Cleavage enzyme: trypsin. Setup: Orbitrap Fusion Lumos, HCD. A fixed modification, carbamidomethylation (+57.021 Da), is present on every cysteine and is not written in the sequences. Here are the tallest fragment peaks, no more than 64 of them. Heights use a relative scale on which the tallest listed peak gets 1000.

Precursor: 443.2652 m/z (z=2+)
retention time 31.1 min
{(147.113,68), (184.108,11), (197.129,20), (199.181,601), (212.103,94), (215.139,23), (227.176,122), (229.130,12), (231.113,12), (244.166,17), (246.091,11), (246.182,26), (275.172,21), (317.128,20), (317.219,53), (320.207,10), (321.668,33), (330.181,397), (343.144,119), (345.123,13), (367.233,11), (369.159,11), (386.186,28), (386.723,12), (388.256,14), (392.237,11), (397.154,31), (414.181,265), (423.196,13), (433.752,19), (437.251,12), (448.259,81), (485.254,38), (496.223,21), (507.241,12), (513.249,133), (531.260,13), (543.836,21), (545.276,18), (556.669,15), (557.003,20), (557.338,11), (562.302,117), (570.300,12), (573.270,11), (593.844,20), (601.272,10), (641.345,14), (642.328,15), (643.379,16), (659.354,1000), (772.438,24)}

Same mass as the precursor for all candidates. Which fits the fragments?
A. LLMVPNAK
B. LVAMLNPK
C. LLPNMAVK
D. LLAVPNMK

C, which is LLPNMAVK.

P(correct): 99%
Matched peaks: y1 at 147.11 | internal PN-CO at 184.11 | a2 at 199.18 | internal PN at 212.10 | b2 at 227.18 | internal NM at 246.09 | y2 at 246.18 | internal NMA at 317.13 | y3 at 317.22 | y6-NH3 2+ at 321.67 | y6 2+ at 330.18 | internal PNM at 343.14 | y7 2+ at 386.72 | internal PNMA at 414.18 | y4 at 448.26 | internal PNMAV at 513.25 | y5-NH3 at 545.28 | y5 at 562.30 | y6-NH3 at 642.33 | y6 at 659.35 | y7 at 772.44